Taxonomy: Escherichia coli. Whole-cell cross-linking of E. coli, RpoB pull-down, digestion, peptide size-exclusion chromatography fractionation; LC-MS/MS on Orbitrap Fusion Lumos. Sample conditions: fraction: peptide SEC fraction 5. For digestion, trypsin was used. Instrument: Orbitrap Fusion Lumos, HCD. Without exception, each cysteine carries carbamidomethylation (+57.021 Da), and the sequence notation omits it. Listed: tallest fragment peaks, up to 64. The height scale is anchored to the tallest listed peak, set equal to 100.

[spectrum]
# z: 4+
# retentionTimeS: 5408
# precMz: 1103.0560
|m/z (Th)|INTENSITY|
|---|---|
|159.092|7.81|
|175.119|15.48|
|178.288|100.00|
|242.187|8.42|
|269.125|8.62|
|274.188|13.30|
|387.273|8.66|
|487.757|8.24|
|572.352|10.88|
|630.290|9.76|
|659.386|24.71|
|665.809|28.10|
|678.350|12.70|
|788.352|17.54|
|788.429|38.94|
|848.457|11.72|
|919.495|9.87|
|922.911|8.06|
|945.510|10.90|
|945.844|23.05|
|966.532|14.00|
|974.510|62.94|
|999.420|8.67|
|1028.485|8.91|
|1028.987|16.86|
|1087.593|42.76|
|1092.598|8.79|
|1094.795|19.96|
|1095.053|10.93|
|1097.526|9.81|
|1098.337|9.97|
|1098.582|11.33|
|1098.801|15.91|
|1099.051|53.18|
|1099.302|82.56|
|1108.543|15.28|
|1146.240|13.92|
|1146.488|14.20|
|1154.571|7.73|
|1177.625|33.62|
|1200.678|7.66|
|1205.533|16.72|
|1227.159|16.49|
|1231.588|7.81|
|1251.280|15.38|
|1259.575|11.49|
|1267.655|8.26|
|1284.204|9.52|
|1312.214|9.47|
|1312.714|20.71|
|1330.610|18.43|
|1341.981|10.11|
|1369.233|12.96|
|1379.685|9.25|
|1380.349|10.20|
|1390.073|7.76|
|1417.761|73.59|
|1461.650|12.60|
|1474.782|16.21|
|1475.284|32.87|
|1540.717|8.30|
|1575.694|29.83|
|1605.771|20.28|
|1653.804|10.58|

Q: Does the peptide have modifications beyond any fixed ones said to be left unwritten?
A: Negative.

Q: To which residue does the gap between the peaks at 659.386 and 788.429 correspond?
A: For a gap of 129.043, the match is glutamate (E), with residue mass 129.043.

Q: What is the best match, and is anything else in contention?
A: EFGINHDADFLAMNPNGLVPLLRDDESDLILWESNAIVR (prob. 99%)

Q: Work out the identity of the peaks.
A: 159.092: imm. W, 175.119: y_1, 269.125: internal PNG, 274.188: y_2, 387.273: y_3, 487.757: y_8^2, 572.352: y_5, 630.290: b_11^2, 659.386: y_6, 665.809: b_12^2, 788.352: b_14^2, 788.429: y_7, 945.510: y_25^3, 945.844: y_25^3 M+1, 974.510: y_8, 999.420: b_9, 1028.485: b_19^2, 1028.987: b_19^2 M+1, 1087.593: y_9, 1098.801: parent-NH3^4, 1099.051: parent-NH3^4 M+1, 1099.302: parent-NH3^4 M+2, 1146.488: b_10, 1177.625: y_20^2, 1200.678: y_10, 1227.159: y_21^2, 1259.575: b_11, 1312.214: y_23^2, 1312.714: y_23^2 M+1, 1330.610: b_12, 1369.233: y_24^2, 1417.761: y_25^2, 1461.650: b_13, 1474.782: y_26^2, 1475.284: y_26^2 M+1, 1575.694: b_14

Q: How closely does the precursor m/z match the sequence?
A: Using the theoretical m/z of 1103.0522, one obtains an error of +3.4 ppm.

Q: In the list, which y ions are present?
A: y1, y2, y3, y5, y6, y7, y8, y9, y10, y20, y21, y23, y24, y25 and y26.

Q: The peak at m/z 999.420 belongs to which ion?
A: What appears at m/z 999.420 is b_9, namely the first 9 residues (EFGINHDAD), charge 1+.